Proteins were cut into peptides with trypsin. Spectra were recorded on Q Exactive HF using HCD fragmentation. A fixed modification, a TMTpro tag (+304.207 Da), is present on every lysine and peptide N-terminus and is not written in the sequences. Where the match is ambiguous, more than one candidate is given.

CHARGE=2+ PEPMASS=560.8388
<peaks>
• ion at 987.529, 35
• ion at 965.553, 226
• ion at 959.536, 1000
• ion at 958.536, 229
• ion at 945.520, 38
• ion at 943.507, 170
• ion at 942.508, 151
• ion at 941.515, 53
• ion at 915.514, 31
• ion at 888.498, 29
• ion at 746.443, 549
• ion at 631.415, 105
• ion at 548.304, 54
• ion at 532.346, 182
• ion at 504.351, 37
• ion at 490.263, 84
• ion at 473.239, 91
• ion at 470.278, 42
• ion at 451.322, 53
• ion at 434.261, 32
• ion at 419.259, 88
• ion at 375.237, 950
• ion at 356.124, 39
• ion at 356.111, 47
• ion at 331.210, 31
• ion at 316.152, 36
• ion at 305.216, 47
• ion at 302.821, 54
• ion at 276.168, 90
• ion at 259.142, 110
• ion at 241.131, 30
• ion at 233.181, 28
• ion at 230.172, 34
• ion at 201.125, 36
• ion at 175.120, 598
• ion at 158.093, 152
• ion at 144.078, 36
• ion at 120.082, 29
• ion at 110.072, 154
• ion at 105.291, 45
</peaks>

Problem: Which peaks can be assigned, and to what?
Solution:
- y1-NH3, 158.093
- y1, 175.120
- int VT, 201.125
- y2-NH3, 259.142
- y2, 276.168
- tag ion, 305.216
- int DVT, 316.152
- y3, 375.237
- b2, 419.259
- y4-NH3, 473.239
- y4, 490.263
- a3, 504.351
- b3, 532.346
- b4, 631.415
- b5, 746.443

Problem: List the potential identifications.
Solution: GGLVDVTR
ID confidence: 99%
Alternative assignments: none in contention